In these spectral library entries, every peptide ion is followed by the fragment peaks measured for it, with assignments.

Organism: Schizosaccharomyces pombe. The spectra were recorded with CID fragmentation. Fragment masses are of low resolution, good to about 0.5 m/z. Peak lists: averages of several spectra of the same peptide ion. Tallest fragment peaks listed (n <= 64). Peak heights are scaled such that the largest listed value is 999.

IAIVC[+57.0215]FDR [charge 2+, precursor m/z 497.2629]
BEGIN PEAKS
- 157.10 54
- 185.10 220 b2
- 204.10 33
- 213.10 41
- 253.20 176
- 284.20 37
- 290.10 41 y2
- 298.20 146 b3
- 303.10 44
- 363.20 75
- 369.30 106 a4
- 376.00 44
- 397.30 183 b4
- 405.30 470 y6^2
- 405.80 34
- 435.30 32
- 437.30 163 y3
- 441.20 35
- 444.30 40
- 455.30 39
- 460.40 42
- 465.10 38
- 466.20 42
- 467.40 28
- 470.30 50
- 473.30 57
- 474.40 55
- 475.50 66
- 476.20 103
- 477.00 38
- 479.30 119
- 480.10 41
- 481.60 64
- 482.40 51
- 485.00 87
- 485.70 48
- 488.00 259 precursor-H2O^2
- 488.60 75
- 489.20 51
- 490.80 46
- 518.20 29
- 557.20 45
- 558.40 29
- 587.70 40
- 597.20 869 y4
- 598.30 89 y4 isotope
- 603.30 32
- 607.50 32
- 622.10 68
- 624.20 32
- 631.20 31
- 637.30 29
- 644.40 42
- 646.10 126
- 672.20 49
- 696.30 981 y5
- 697.30 123 y5 isotope
- 705.40 42
- 771.40 37
- 793.40 105
- 809.40 999 y6
- 810.40 158 y6 isotope
- 819.30 45 b7
- 880.40 131 y7
END PEAKS
Estimated probability: 99%

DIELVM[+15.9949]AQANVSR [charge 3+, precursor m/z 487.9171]
BEGIN PEAKS
- 201.10 189 a2
- 229.00 115 b2
- 259.70 75
- 347.10 88
- 373.40 140 y7^2
- 409.90 100
- 415.90 407
- 421.50 85
- 429.30 140
- 437.00 103
- 440.10 147
- 443.80 103
- 446.70 696 y8^2
- 447.80 81
- 451.70 136
- 452.50 167
- 454.40 188
- 455.40 121
- 456.20 121
- 457.40 102
- 458.40 168
- 461.30 140
- 463.30 116
- 465.50 242
- 466.50 193
- 468.70 146
- 469.40 380
- 470.30 183
- 471.40 172
- 472.20 282
- 473.10 92
- 475.60 482
- 476.40 163
- 477.70 107
- 478.40 931
- 479.50 232
- 481.60 424
- 496.40 93 y9^2
- 504.40 67
- 521.30 103
- 529.40 70 y5-NH3
- 546.30 161 y5
- 552.70 226 y10^2
- 564.30 85
- 570.20 328 b5
- 601.00 208 b11^2
- 608.40 170
- 609.30 128
- 614.40 87
- 615.90 64
- 617.40 999 y11^2
- 618.00 217
- 623.70 69
- 630.70 66
- 631.50 137
- 635.80 71
- 637.10 81
- 649.80 90
- 672.50 65
- 674.30 109
- 696.40 67
- 717.30 174 b6
- 730.20 82
- 745.60 81
END PEAKS
Estimated probability: 99%